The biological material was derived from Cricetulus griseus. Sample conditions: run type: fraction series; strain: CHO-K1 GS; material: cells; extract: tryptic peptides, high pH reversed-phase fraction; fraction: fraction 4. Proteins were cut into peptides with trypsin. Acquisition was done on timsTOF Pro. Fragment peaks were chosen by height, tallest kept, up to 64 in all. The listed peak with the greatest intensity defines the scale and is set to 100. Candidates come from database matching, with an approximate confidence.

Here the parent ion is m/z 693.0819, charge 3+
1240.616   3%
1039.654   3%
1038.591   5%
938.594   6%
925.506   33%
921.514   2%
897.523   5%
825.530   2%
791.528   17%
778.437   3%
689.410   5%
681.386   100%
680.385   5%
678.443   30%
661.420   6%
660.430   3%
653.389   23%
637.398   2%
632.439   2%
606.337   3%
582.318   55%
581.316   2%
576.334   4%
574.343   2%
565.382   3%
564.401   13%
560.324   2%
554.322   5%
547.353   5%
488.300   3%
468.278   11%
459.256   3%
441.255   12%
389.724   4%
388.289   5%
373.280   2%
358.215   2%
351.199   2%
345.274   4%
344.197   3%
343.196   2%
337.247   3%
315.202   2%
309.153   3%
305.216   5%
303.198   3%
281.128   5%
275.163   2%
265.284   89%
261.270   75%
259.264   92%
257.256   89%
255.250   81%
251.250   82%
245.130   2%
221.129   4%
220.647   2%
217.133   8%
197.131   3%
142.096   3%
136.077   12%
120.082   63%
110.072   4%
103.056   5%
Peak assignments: y2 (564.401), y3 (678.443), y4 (791.528), y5 (938.594), b1 (468.278), b2 (582.318), b3 (681.386), b4 (778.437), b5 (925.506), b6 (1038.591), y3-H2O (660.430), y3-NH3 (661.420), a2 (554.322), a3 (653.389), int. VPF (344.197), int. PFLT (459.256), immonium F (120.082), immonium Y (136.077)
Rank 1: (+304.21)-YNVPFLTFINK(+304.21)L (very strong)
Molecular formula: C89[13C]14H159N17[15N]4O23 | Theoretical neutral mass: 2076.2269 Da | Share of listed intensity explained: 38% | Taxon: Cricetulus griseus | Precursor neutral mass: 2076.224 Da | Peptide ends: one end was not made by the enzyme | Stretches of unproven order: K11-L12